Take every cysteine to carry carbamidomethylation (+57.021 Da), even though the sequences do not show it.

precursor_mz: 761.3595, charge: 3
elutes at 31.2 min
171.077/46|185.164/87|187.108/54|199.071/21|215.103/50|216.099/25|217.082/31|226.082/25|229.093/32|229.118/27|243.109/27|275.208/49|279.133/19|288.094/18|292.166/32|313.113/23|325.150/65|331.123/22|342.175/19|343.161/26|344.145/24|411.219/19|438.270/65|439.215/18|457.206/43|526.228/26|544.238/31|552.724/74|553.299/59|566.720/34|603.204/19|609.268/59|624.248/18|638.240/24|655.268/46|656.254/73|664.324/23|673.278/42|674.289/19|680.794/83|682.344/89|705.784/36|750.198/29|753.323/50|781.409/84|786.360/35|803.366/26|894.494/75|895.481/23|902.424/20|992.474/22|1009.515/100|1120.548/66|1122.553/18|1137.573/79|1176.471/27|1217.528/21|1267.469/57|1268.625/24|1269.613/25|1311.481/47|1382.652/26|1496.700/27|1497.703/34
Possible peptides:
1. (+26.02)-TSQNSELNNMQDLVEDYKK	high, 90%
Calculated monoisotopic mass: 2281.0532 Da | Cleavages seen: 16 of 18 | Protein: Keratin, type II cytoskeletal 2 epidermal (KRT2, P35908) | Organism: Homo sapiens | Observed mass: 2281.057 Da
Ion assignments: a2 187.108 | int. SE-H2O 199.071 | b2 215.103 | int. SQ 216.099 | int. SE 217.082 | int. NN 229.093 | int. DL 229.118 | int. QN 243.109 | y2 275.208 | int. YK 292.166 | int. NSE-H2O 313.113 | b3-H2O 325.150 | int. NSE 331.123 | int. LNN 342.175 | b3 343.161 | int. VED 344.145 | y3 438.270 | b4 457.206 | b5-H2O 526.228 | b5 544.238 | y4 553.299 | b6-H2O 655.268 | b6-NH3 656.254 | y5-H2O 664.324 | b6 673.278 | y5 682.344 | y6 781.409 | b7 786.360 | y7 894.494 | y8 1009.515 | y9-NH3 1120.548 | y9 1137.573 | y10 1268.625 | y11 1382.652 | y12 1496.700 | y12 M+1 1497.703

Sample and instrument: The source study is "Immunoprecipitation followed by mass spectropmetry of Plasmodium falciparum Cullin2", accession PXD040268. The biological material was derived from Plasmodium falciparum 3D7. Experimental condition: material: asexual blood-stage parasites (saponin-isolated); extract: anti-HA immunoprecipitate. Proteins were cut into peptides with trypsin. Precursors were fragmented using HCD; instrument: Q Exactive HF.